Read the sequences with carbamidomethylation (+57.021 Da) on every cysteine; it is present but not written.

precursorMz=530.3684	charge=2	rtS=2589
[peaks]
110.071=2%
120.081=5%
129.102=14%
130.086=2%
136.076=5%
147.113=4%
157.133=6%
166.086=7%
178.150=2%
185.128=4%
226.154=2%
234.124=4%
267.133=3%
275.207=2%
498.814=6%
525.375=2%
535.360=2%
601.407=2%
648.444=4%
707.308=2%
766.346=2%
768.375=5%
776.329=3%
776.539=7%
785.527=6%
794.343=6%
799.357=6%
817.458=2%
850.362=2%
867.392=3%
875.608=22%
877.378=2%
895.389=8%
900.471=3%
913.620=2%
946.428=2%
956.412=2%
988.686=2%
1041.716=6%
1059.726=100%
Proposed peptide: AIVKLFLKK
Conf.: confident
PTMs: none
Monoisotopic mass: 1058.7216 Da
Precursor error: +0.6 ppm
Share of listed intensity explained: 68%
Backbone bonds with an ion: 7 of 8
Neutral mass: 1058.722 Da
Order taken from the database: F6-L7
Fragment ions: 120.081 imm(F), 129.102 y1-H2O+, 130.086 y1-NH3+, 147.113 y1+, 157.133 a2+, 185.128 b2+, 275.207 y2+, 525.375 b5+, 535.360 y4+, 648.444 y5+, 776.539 y6+, 785.527 b7+, 875.608 y7+, 913.620 b8+, 988.686 y8+, 1059.726 precursor+
Apparently also in the isolation window: NFDRSSSTF/2 at m/z 530.74, with 166.086 y1+, 267.133 y2+, 707.308 b6+, 794.343 b7+, 799.357 y7+, 895.389 b8+, 946.428 y8+

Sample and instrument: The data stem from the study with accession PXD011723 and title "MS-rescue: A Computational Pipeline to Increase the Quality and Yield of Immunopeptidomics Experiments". Organism of origin: Homo sapiens. No protease was used to prepare these peptides. Mass spectrometer used: Orbitrap Fusion Lumos.